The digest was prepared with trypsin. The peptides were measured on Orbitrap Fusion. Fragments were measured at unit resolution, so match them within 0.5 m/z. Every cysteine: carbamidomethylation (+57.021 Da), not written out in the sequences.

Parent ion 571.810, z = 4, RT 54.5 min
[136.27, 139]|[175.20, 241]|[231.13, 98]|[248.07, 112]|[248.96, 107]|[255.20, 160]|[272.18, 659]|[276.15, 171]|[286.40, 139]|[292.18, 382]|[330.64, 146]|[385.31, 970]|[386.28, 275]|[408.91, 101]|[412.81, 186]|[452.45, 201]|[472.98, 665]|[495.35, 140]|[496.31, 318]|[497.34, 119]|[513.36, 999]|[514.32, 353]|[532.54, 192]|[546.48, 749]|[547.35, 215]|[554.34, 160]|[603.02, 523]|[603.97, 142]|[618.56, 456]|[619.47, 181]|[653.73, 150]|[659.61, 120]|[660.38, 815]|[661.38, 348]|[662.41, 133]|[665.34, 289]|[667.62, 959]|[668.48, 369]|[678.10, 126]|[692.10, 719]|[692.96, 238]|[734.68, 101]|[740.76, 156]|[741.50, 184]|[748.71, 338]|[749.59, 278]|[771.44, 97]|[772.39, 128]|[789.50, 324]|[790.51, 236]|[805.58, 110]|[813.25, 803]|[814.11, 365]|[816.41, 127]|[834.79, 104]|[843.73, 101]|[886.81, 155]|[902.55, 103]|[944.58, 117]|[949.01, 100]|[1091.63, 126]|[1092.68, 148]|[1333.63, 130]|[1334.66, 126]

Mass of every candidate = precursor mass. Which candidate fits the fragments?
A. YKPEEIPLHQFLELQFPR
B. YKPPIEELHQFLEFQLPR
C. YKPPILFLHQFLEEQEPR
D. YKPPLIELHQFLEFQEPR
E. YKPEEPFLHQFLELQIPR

B, which is YKPPIEELHQFLEFQLPR.

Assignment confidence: 99%
Assigned peaks: 175.20 y1; 255.20 y2-NH3; 272.18 y2; 292.18 b2; 385.31 y3; 386.28 y3 M+1; 412.81 b10 3+; 495.35 y4-H2O; 496.31 y4-NH3; 497.34 y4-NH3 M+1; 513.36 y4; 514.32 y4 M+1; 554.34 b9 2+; 618.56 b10 2+; 660.38 y5; 661.38 y5 M+1; 665.34 y16 3+; 692.10 b11 2+; 748.71 b12 2+; 771.44 y6-H2O; 789.50 y6; 813.25 b13 2+; 843.73 y13 2+; 886.81 b14 2+; 902.55 y7